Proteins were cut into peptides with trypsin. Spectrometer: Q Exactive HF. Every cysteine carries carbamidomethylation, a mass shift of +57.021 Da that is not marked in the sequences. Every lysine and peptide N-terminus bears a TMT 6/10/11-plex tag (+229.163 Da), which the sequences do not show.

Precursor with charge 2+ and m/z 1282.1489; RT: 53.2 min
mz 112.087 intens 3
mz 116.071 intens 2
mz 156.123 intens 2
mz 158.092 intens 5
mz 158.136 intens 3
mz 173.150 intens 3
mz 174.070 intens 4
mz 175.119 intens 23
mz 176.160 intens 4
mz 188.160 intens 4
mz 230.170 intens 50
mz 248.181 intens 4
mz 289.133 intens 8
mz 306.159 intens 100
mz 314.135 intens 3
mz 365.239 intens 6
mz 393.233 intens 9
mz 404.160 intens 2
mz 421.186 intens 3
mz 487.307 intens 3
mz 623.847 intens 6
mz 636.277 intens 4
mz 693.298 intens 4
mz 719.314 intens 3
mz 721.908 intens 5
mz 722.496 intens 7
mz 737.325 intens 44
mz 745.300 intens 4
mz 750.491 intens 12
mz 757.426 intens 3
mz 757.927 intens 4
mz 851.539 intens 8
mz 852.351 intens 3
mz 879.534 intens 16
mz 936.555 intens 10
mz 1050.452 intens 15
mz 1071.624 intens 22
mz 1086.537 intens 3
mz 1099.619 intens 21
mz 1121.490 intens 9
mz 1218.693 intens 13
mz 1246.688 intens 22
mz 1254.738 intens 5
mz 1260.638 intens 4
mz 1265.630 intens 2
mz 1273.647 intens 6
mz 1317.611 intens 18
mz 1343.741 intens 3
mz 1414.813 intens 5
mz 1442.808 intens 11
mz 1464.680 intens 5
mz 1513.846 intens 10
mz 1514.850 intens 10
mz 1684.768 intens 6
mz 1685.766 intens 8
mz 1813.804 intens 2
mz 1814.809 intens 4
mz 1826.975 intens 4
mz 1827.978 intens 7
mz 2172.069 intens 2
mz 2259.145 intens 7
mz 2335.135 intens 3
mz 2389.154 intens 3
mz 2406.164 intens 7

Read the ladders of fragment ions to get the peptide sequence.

The precursor ion (m/z 1282.1489, charge 2+) has a neutral mass of 2562.283 Da.

y-ion series, C-terminus onward, starting at 19.018 (water plus a proton):
y1 175.119: +156.101 = R
y2 306.159: +131.040 = M
y3 421.186: +115.027 = D
y5 636.277: +215.091 = a gap that could be N + T, or Q + S
y6 737.325: +101.048 = T
y7 852.351: +115.026 = D
y9 1050.452: +198.101 = a gap that could be P + T
y10 1121.490: +71.038 = A
y12 1317.611: +196.121 = a gap that could be P + V
y13 1464.680: +147.069 = F
y15 1684.768: +220.088 = a gap that could be G + Y
y16 1813.804: +129.036 = E
Going from the last y ion to the whole peptide (MH+): 749.49 = a gap that could be K(+229.16) + Y, after taking off the terminal +229.16

Take a proton (1.007) as the start and read the b series from the N-terminus:
b1 393.233: +392.226 = Y with the terminal +229.16
b2 750.491: +357.258 = K(+229.16)
b3 879.534: +129.043 = E
b4 936.555: +57.021 = G
b5 1099.619: +163.064 = Y
b6 1246.688: +147.069 = F
b7 1343.741: +97.053 = P
b8 1442.808: +99.067 = V
b9 1513.846: +71.038 = A
b ion 1826.975: +313.129 = an unassigned stretch

That gives YKEGYFPVA[198.101 Da]DT[215.091 Da]DMR; these steps do not settle the rest.

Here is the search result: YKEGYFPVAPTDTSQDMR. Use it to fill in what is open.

PT weighs 198.100, for the gap of 198.101.
SQ weighs 215.091, for the gap of 215.091.
The whole peptide comes to 2562.283 Da, against 2562.283 measured.

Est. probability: 0.99
Peak identities: 112.087 is imm(R-NH3) | 158.092 is y1-NH3 | 175.119 is y1 | 230.170 is intact tag | 289.133 is y2-NH3 | 306.159 is y2 | 314.135 is PTD internal | 365.239 is a1 | 393.233 is b1 | 404.160 is y3-NH3 | 421.186 is y3 | 487.307 is KE internal | 636.277 is y5 | 719.314 is y6-H2O | 722.496 is a2 | 737.325 is y6 | 750.491 is b2 | 757.426 is b9++ | 757.927 is b9++ 13C | 851.539 is a3 | 852.351 is y7 | 879.534 is b3 | 936.555 is b4 | 1050.452 is y9 | 1071.624 is a5 | 1099.619 is b5 | 1121.490 is y10 | 1218.693 is a6 | 1246.688 is b6 | 1273.647 is p-NH3++ | 1317.611 is y12 | 1343.741 is b7 | 1414.813 is a8 | 1442.808 is b8 | 1464.680 is y13 | 1513.846 is b9 | 1514.850 is b9 13C | 1684.768 is y15 | 1685.766 is y15 13C | 1813.804 is y16 | 1814.809 is y16 13C | 1826.975 is b12 | 1827.978 is b12 13C